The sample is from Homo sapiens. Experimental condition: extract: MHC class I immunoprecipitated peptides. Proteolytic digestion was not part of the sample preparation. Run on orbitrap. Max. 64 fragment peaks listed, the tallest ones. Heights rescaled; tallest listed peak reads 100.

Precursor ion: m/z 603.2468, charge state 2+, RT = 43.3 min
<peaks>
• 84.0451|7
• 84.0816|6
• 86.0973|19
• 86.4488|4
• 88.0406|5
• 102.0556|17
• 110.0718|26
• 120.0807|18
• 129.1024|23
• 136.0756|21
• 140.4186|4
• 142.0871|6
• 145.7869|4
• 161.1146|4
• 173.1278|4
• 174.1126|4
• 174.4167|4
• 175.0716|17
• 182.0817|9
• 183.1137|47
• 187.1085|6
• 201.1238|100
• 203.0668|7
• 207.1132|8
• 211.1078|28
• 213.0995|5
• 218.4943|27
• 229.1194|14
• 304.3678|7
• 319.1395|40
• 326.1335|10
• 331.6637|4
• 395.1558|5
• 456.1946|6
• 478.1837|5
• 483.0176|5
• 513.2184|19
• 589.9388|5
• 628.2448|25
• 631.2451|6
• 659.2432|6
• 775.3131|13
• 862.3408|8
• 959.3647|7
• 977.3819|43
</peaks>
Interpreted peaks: immonium E-18 (84.0451); a1 (102.0556); immonium H (110.0718); immonium F (120.0807); immonium Y (136.0756); int DS-28 (175.0716); y1 (182.0817); a2 (201.1238); int DS (203.0668); b2-18 (211.1078); b2 (229.1194); y2 (319.1395); b3-18 (326.1335); y3 (456.1946); y4 (513.2184); y5 (628.2448); y6 (775.3131); y7 (862.3408); y8-18 (959.3647); y8 (977.3819)
Sequence: EVDSFDGHHY
Posterior probability: 99%
Modifications: none | Formula: C53H68N14O19 | Calculated monoisotopic mass: 1204.4785 Da | Precursor mass error: +0.4 ppm | Intensity explained: 66% | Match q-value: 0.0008 | Organism: Homo sapiens | Precursor neutral mass: 1204.479 Da | Stretches of unproven order: E1-V2